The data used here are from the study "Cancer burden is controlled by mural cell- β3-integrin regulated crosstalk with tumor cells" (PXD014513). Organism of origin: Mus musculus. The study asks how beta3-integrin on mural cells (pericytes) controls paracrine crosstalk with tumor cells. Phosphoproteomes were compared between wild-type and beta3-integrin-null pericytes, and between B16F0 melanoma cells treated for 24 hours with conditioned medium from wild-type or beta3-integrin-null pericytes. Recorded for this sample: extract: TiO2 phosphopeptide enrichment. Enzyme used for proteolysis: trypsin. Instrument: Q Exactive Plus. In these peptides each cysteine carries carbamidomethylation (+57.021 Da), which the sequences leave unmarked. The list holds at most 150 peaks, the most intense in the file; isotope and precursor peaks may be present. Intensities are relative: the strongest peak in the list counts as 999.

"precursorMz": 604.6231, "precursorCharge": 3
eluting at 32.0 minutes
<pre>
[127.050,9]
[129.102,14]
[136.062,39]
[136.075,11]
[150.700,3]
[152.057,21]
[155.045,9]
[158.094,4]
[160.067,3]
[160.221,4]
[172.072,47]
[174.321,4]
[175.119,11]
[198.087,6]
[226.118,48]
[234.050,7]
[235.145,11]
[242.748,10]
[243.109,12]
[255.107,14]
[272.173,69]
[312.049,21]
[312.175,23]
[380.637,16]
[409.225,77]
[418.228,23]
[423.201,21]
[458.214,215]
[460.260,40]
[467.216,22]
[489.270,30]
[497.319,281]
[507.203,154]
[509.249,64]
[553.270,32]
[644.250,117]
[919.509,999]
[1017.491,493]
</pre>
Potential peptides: {"GNAGGGGPQVPQQS(ph)PPKR": "very likely, 90%"}
Modifications: phosphorylation on S14; Error: -0.0 ppm; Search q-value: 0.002; Precursor neutral mass: 1810.847 Da; Order not fixed by the main ion series: G1-N2, G4-V10, P11-S14, P15-K17
Labelled peaks:
155.045  b2-NH3
158.094  y1-NH3
172.072  b2
175.119  y1
226.118  int PQ
243.109  b3
460.260  y8-H3PO4(2+)
497.319  y4
509.249  y8(2+)
919.509  y8-H3PO4
1017.491  y8